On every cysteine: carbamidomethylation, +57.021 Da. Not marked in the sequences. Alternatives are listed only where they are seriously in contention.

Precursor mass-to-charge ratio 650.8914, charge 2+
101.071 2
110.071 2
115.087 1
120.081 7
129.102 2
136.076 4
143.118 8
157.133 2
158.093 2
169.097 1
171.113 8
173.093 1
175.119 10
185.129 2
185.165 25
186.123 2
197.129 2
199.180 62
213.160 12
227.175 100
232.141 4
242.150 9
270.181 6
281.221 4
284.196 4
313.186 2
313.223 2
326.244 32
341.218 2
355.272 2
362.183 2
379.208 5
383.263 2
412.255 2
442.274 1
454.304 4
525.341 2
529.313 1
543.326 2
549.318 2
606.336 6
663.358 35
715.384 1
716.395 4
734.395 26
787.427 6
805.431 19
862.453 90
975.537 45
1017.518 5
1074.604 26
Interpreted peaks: 120.08 is imm. F, 158.09 is y1-17, 175.12 is y1, 185.17 is int(IV-28), 199.18 is a2, 213.16 is int(IV), 227.18 is b2, 232.14 is y2, 242.15 is int(IGA), 270.18 is int(VIG), 313.19 is int(IGAA), 326.24 is b3, 341.22 is int(VIGA), 362.18 is y3-17, 379.21 is y3, 383.26 is int(IVIG), 549.32 is y5, 606.34 is y6, 663.36 is y7, 734.40 is y8, 805.43 is y9, 862.45 is y10, 975.54 is y11, 1074.60 is y12
Proposed sequence: LIVIGAAGGGIFGR
Assignment confidence: 99%
Formula: C60H101N17O15
Matched intensity: 87%
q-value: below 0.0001
Order not shown by the fragments: G10-I11
Probable second peptide in the scan: GILTEAWSPLGR (2+, m/z 650.36): 171.11 is b2, 284.20 is b3, 442.27 is y4, 529.31 is y5, 715.38 is y6

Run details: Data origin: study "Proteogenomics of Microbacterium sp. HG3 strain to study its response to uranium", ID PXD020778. Taxonomy: Microbacterium sp. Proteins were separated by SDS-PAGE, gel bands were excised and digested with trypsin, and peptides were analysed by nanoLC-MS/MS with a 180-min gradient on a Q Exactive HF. Experimental condition: strain: HG3. Digestion was done with trypsin. Measured on Q Exactive HF.